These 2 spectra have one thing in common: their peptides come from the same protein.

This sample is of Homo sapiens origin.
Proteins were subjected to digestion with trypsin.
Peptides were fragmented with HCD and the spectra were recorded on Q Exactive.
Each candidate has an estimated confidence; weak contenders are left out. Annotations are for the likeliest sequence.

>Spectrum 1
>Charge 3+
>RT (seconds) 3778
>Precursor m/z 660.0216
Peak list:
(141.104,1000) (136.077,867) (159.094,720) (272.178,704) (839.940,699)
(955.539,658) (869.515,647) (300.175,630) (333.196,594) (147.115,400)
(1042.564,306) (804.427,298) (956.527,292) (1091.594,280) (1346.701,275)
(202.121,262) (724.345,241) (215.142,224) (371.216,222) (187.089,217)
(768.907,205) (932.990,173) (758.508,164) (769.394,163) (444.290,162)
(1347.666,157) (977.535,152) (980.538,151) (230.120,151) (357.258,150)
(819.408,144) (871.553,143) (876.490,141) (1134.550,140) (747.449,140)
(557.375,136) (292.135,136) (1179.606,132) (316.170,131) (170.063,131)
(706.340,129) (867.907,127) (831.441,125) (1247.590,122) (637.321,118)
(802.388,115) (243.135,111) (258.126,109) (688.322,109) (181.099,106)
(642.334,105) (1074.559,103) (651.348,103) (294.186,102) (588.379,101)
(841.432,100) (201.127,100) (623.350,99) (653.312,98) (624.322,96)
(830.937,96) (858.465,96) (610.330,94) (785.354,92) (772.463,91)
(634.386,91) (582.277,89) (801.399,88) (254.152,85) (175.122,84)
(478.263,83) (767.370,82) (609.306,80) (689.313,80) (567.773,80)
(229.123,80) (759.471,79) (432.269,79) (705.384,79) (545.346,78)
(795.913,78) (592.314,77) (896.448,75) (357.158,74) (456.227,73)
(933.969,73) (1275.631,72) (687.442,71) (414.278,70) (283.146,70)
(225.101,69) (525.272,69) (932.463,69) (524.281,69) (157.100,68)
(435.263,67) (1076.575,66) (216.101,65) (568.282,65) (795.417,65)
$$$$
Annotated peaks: 147.115 y_1, 333.196 y_2, 432.269 y_3, 545.346 y_4, 858.465 y_7, 955.539 y_8, 478.263 y_8 2+, 1042.564 y_9, 1179.606 y_10, 768.907 y_15 2+, 804.427 y_16 2+, 839.940 y_17 2+, 932.990 y_18 2+, 300.175 b_2, 371.216 b_3, 609.306 b_13 2+, 316.170 y_2-NH3, 841.432 y_7-NH3, 795.417 y_16-H2O 2+, 795.913 y_16-NH3 2+, 830.937 y_17-H2O 2+, 831.441 y_17-NH3 2+, 272.178 a_2, 524.281 int PPTDL, 623.350 int PPTDLV, 159.094 Imm-W
First choice: IWAAGAGATHSPPTDLVWK (0.99)

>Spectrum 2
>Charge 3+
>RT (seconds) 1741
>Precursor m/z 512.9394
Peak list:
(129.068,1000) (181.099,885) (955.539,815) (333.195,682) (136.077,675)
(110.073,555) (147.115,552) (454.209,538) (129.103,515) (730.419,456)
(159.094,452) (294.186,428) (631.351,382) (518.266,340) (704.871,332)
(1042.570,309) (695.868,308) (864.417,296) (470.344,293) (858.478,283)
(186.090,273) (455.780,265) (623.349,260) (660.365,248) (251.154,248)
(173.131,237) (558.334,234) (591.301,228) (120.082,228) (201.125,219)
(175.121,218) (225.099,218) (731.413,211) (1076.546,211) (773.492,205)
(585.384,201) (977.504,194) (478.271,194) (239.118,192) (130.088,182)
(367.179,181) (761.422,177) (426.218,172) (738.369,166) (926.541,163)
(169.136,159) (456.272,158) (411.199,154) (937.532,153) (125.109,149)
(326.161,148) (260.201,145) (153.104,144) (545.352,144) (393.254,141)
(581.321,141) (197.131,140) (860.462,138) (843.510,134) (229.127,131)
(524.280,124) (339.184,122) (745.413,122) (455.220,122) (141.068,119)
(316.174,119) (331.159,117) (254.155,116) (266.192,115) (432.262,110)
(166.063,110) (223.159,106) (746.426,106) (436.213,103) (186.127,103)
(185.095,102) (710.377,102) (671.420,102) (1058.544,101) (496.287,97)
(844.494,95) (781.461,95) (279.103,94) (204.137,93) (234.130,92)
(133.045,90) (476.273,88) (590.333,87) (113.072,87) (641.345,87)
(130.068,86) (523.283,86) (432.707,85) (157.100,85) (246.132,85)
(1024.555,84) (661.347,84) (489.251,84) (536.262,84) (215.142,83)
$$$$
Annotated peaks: 147.115 y_1, 333.195 y_2, 432.262 y_3, 545.352 y_4, 660.365 y_5, 761.422 y_6, 858.478 y_7, 955.539 y_8, 478.271 y_8 2+, 1042.570 y_9, 704.871 y_13 2+, 129.068 b_2, 186.090 b_3, 129.103 y_1-H2O, 130.088 y_1-NH3, 316.174 y_2-NH3, 937.532 y_8-H2O, 1024.555 y_9-H2O, 581.321 y_10-H2O 2+, 695.868 y_13-H2O 2+, 239.118 b_4-H2O, 331.159 b_8-H2O 2+, 367.179 int GATH, 524.280 int PPTDL, 623.349 int PPTDLV, 110.073 Imm-H, 159.094 Imm-W
First choice: GAGATHSPPTDLVWK (0.99)

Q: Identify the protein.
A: Prelamin-A/C (LMNA, P02545).

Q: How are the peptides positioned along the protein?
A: IWAAGAGATHSPPTDLVWK (497-515), GAGATHSPPTDLVWK (501-515).

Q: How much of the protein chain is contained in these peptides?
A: They cover 3% of the protein, 19 of its 664 residues.